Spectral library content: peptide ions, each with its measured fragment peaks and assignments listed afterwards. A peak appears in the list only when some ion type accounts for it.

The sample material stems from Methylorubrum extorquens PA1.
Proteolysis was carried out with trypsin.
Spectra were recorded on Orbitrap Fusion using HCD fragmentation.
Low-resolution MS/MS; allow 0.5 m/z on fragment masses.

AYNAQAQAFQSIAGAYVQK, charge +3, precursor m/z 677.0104
• [120.2,523] = immonium F
• [129.1,224] = y1-H2O
• [147.2,123] = y1
• [207.1,329] = a2
• [235.1,265] = b2
• [275.1,89] = y2
• [349.1,236] = b3
• [374.1,134] = y3
• [420.2,155] = b4
• [537.4,124] = y4
• [548.2,120] = b5
• [619.3,108] = b6
• [665.3,999] = y6
• [666.4,382] = y6 13C
• [736.4,992] = y7
• [737.4,575] = y7 13C
• [818.4,279] = b8
• [936.5,203] = y9
Assignment confidence: 0.99